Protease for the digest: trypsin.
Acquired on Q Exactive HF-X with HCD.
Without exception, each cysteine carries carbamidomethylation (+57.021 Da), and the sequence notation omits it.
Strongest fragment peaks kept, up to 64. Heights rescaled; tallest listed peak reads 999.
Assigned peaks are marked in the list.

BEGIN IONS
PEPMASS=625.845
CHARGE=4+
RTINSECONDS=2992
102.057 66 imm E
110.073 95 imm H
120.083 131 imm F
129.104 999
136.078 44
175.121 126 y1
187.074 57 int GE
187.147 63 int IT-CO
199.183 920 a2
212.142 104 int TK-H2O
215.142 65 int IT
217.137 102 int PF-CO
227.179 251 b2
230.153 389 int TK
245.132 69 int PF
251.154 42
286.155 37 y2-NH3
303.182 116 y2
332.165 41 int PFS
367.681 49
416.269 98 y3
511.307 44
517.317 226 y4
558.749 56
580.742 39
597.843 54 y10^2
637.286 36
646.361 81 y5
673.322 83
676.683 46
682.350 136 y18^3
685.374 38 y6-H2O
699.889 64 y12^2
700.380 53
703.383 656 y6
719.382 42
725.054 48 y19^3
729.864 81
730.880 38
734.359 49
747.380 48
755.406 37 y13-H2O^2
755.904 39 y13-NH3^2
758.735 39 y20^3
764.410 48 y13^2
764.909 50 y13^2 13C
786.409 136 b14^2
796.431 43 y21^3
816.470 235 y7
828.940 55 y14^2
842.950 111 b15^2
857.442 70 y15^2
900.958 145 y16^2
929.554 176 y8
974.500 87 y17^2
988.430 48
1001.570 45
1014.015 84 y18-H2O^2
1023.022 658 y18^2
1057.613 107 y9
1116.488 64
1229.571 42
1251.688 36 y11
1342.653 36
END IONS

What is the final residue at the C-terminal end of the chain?
The residue is arginine (R).

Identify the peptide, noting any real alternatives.
IITKPFSGEEFGHQLIGETIQR (0.99)